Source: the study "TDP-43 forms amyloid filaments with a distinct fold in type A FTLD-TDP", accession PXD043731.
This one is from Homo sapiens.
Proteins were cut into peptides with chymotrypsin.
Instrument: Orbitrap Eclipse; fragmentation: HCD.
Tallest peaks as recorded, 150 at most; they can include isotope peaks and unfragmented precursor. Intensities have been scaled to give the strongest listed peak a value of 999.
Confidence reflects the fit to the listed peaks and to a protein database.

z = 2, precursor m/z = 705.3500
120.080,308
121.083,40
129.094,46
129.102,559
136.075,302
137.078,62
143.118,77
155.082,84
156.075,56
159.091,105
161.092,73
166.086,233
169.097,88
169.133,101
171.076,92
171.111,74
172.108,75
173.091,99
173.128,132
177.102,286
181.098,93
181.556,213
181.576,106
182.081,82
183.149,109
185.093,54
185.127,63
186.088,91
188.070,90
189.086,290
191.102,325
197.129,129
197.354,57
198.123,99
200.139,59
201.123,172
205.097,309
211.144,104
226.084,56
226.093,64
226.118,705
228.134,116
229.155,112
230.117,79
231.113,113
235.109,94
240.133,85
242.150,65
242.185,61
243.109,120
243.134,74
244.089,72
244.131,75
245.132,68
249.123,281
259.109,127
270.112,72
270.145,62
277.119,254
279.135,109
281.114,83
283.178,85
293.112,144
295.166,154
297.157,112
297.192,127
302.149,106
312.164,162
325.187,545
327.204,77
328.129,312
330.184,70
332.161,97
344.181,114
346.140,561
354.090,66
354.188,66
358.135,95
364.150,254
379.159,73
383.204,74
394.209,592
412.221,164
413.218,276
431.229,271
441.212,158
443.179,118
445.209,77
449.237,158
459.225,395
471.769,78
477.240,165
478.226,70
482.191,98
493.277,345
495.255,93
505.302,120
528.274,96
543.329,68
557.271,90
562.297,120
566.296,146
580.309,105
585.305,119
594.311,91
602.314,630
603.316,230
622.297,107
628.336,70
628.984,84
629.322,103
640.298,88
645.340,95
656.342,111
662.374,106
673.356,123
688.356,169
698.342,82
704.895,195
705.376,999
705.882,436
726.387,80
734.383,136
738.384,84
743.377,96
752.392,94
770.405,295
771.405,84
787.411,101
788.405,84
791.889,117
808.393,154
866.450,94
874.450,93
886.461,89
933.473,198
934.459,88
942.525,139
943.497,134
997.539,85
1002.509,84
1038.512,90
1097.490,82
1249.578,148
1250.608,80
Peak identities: imm(F) 120.080, imm(F) isotope 121.083, imm(Y) 136.075, imm(Y) isotope 137.078, y2-H2O 173.091, y2 191.102, a2 249.123, b2-H2O 259.109, b2 277.119, internal APQ 297.157, internal PQV 325.187, internal YPA 332.161, b3-H2O 346.140, b3 364.150, internal PAPQ 394.209, internal PQVS 412.221, a4 449.237, b4-H2O 459.225, b4 477.240, internal PAPQV 493.277, internal PAPQVS 580.309, y6 602.314, y6 isotope 603.316, b5-H2O 622.297, b5 640.298, y7 673.356, y8-H2O 752.392, y8 770.405, y8 isotope 771.405, b7 808.393, y9 933.473
Suggested sequence: EFSIYPAPQVSTA
Match probability: 99%
Modified residues: none; Formula: C65H96N14O21; Calculated monoisotopic mass: 1408.6874 Da; Share of listed intensity explained: 33%; Bonds covered: 7 of 12; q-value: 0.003; Neutral mass: 1408.685 Da; Peptide ends: one end was not made by the enzyme; Order not fixed by the main ion series: E1-F2, P8-S11, T12-A13